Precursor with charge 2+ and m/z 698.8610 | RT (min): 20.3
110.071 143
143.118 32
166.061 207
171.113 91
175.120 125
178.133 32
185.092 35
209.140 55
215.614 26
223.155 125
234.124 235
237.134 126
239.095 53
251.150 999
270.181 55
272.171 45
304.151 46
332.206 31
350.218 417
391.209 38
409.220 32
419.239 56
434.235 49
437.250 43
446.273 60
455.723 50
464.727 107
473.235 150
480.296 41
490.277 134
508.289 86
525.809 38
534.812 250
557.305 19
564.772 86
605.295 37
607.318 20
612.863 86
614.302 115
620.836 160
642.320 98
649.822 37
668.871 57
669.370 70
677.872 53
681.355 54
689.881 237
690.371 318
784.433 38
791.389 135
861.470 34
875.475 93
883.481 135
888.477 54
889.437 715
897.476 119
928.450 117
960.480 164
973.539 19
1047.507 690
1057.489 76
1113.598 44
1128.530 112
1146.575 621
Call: LHVSAPAASESTAR - high
Explained intensity: 55%
From protein: Iron-dependent repressor (dtxR, Q0RS91)
Residues: 34-47
Organism: Frankia alni
Measured neutral mass: 1395.707 Da
Stretches of unproven order: P6-E10, S11-A13
Assigned peaks:
251.150  b(2)
889.437  y(9)
1047.507  y(11)
1146.575  y(12)
350.218  b(3)
960.480  y(10)
110.071  imm. H
490.277  b(5)-18
237.134  internal-HV
175.120  y(1)
223.155  a(2)
642.320  y(13)^2
508.289  b(5)
419.239  b(4)-18
209.140  internal-HV-28
434.235  y(4)
437.250  b(4)
480.296  a(5)
332.206  b(3)-18

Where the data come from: organism=Frankia alni ACN14a. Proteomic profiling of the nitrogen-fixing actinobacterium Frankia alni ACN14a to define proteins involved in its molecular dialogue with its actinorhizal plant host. Recorded for this sample: strain: ACN14a. Protease used: trypsin. Spectra from Q Exactive.